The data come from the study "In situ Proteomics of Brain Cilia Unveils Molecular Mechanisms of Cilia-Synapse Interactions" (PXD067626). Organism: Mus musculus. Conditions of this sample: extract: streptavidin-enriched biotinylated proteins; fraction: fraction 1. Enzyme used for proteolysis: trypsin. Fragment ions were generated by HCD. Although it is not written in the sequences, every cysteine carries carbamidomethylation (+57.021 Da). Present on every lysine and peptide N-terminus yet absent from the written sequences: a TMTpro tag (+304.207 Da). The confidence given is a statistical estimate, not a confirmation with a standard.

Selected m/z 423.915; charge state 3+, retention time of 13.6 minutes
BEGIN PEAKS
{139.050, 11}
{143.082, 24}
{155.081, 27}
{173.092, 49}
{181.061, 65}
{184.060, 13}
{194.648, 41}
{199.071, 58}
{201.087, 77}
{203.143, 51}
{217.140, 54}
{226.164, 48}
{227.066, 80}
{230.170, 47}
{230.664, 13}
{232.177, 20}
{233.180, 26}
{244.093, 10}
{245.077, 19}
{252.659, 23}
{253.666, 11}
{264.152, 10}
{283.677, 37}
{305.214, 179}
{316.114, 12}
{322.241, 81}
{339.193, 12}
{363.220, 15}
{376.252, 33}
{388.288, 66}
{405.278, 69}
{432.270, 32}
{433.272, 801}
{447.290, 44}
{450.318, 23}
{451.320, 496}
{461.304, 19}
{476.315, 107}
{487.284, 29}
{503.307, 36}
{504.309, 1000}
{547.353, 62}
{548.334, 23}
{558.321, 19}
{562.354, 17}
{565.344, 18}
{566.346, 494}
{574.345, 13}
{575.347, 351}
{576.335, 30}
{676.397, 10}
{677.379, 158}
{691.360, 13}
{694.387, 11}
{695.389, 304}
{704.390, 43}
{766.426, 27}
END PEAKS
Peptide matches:
- AGAAEDK [0.75]
Observed mass: 1268.723 Da
Interpreted peaks: 504.309 = b3+ | 433.272 = b2+ | 451.320 = y1+ | 566.346 = y2+ | 575.347 = b4+ | 695.389 = y3+ | 305.214 = whole tag | 677.379 = y3-H2O+ | 476.315 = a3+ | 227.066 = ED-H2O internal | 201.087 = AE internal | 405.278 = a2+ | 547.353 = a4+ | 173.092 = AE-CO internal | 226.164 = y1++ | 704.390 = b5+ | 283.677 = y2++ | 376.252 = b1+ | 766.426 = y4+ | 143.082 = AA internal | 548.334 = y2-H2O+ | 245.077 = ED internal | 316.114 = AED internal | 339.193 = y3-H2O++ | 676.397 = a5+